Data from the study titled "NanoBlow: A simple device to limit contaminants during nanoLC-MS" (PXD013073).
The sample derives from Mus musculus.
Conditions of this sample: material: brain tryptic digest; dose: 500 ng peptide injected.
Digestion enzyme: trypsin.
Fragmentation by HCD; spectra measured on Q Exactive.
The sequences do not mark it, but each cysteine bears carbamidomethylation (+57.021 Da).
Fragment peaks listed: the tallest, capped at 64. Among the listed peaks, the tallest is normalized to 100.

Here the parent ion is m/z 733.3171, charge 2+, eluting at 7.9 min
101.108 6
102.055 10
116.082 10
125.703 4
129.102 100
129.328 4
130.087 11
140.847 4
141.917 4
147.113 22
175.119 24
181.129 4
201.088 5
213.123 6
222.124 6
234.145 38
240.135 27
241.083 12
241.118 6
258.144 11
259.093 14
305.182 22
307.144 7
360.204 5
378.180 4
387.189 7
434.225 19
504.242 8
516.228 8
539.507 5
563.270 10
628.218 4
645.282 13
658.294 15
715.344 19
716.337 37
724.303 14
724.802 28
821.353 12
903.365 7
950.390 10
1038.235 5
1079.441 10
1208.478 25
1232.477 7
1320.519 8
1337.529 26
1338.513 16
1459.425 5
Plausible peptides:
* KEEEEEEEEASK (99%)
PTMs: none | Precursor mass error: +6.3 ppm | Bond coverage: 10 of 11 | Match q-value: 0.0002 | Order not shown by the fragments: none
Fragment ions:
101.108  a1
102.055  E immonium
129.102  y1-H2O
130.087  y1-NH3
147.113  y1
201.088  int(EA)
234.145  y2
240.135  b2-H2O
241.083  int(EE-H2O)
241.118  b2-NH3
258.144  b2
259.093  int(EE)
305.182  y3
387.189  b3
434.225  y4
516.228  b4
563.270  y5
645.282  b5
724.303  p-H2O++
724.802  p-NH3++
821.353  y7
903.365  b7
950.390  y8
1079.441  y9
1208.478  y10
1232.477  b10
1337.529  y11